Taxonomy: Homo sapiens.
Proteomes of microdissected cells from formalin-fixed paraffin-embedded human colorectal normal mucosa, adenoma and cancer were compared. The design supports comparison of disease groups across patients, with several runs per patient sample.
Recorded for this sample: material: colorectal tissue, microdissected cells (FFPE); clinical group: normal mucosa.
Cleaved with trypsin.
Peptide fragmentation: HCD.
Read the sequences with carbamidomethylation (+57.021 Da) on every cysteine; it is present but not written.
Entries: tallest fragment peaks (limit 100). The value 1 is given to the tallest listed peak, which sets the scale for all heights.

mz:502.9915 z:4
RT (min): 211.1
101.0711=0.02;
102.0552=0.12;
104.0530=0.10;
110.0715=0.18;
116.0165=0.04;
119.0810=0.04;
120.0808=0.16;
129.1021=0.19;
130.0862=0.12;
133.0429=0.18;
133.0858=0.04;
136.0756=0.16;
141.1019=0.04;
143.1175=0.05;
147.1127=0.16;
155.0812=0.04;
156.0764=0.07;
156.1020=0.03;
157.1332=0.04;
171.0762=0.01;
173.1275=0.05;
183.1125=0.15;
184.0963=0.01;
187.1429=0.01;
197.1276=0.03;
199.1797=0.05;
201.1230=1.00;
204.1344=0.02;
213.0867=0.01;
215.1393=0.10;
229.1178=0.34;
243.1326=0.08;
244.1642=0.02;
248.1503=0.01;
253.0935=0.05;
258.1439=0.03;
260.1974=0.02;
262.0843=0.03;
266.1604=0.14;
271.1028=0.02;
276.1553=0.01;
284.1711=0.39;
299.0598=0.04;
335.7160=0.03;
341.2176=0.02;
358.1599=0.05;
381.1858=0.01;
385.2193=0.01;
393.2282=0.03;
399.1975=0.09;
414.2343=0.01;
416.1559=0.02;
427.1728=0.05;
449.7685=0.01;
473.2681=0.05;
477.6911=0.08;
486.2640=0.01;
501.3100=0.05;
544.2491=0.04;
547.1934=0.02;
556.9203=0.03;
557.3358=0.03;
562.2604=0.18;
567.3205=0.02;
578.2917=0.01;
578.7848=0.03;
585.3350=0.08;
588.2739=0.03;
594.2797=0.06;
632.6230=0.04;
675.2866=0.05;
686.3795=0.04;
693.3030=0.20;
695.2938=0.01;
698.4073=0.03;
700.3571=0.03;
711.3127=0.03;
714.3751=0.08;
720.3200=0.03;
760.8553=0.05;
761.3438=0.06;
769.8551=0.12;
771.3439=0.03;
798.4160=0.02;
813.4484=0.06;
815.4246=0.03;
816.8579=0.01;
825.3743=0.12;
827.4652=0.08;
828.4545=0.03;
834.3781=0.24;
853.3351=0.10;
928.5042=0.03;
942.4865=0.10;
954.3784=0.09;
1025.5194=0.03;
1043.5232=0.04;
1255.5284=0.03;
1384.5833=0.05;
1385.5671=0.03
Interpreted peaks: {"y_1 +K": 147.11, "y_2 +H": 284.17, "y_3 +D": 399.20, "y_4 +Y": 562.26, "y_5 +M": 693.30, "y_6 +C": 853.34, "y_6(2+)": 427.17, "y_7 +T": 954.38, "y_7(2+)": 477.69, "y_11(2+)": 720.32, "y_12(2+) +V": 769.86, "y_13(2+) +E": 834.38, "y_14(3+) +L": 594.28, "y_15(3+) +D": 632.62, "b_2 +ID": 229.12, "b_7": 813.45, "y_1-H2O": 129.10, "y_1-NH3": 130.09, "y_2-H2O": 266.16, "y_3-H2O": 381.19, "y_4-H2O": 544.25, "y_5-H2O": 675.29, "y_11-H2O(2+)": 711.31, "y_12-H2O(2+)": 760.86, "y_12-NH3(2+)": 761.34, "y_13-H2O(2+)": 825.37, "a_2": 201.12, "int LE-CO": 215.14, "int LE": 243.13, "int DH": 253.09, "int TC": 262.08, "int DLE": 358.16, "int EVR": 385.22, "int YDH": 416.16, "int RSLE": 486.26, "int MYDH": 547.19, "imm. E": 102.06, "imm. M": 104.05, "imm. H": 110.07, "imm. C(cam)": 133.04, "imm. Y": 136.08}
Ranked matches:
- IDLEVRSLETCMYDHK	confident
Mods: only the fixed ones; Molecular formula: C85H137N23O29S2; Calculated mass: 2007.9394 Da; Precursor mass error: -1.2 ppm; Organism: Homo sapiens; Residues whose order the peaks leave open: R6-S7, L8-E9